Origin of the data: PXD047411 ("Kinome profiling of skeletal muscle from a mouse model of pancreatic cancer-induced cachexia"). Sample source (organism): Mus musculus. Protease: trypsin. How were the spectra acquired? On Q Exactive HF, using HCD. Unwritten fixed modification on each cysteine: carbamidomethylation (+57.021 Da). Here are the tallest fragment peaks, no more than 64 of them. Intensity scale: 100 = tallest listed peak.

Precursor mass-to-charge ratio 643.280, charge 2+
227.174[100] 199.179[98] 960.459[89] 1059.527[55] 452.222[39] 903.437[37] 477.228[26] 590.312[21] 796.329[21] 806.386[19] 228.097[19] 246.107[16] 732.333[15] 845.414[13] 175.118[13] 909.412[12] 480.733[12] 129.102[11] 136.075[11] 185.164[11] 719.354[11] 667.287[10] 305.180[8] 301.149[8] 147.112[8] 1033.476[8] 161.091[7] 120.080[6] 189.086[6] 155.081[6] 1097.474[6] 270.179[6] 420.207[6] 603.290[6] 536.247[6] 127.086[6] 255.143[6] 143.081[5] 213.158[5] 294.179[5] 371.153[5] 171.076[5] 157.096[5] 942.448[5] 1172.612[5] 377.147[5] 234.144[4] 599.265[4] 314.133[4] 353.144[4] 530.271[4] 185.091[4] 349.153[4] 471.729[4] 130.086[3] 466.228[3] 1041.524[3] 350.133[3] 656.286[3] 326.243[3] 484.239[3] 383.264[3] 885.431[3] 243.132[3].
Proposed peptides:
* STGMIEMVM[Oxidation]DR, probability 85%
Molecular formula: C50H88N14O19S3 | Monoisotopic mass: 1284.5512 Da | Matched intensity: 20% | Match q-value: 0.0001 | Protein: Myomesin 2 (Myom2, Q14BI5) | Position in protein: 1069-1079 | Taxon: Mus musculus
Assigned peaks: a2 at 161.091 | b2-H2O at 171.076 | y1 at 175.118 | b2 at 189.086 | b3-H2O at 228.097 | b3 at 246.107 | a4 at 349.153 | b4 at 377.147 | y4 at 536.247 | y5-CH4SO at 603.290 | y5 at 667.287 | y6-CH4SO at 732.333 | y6 at 796.329 | y7-CH4SO at 845.414 | y7 at 909.412 | y9-CH4SO at 1033.476 | y9 at 1097.474
Looks chimeric with: ILVGPSEIGDASK (2+), giving y1 at 147.112 | b2 at 227.174 | y2 at 234.144 | y3 at 305.180 | b3 at 326.243 | b4 at 383.264 | y4 at 420.207 | y5 at 477.228 | y6 at 590.312 | y7 at 719.354 | y8 at 806.386 | y9 at 903.437 | y10 at 960.459 | y11 at 1059.527 | y12 at 1172.612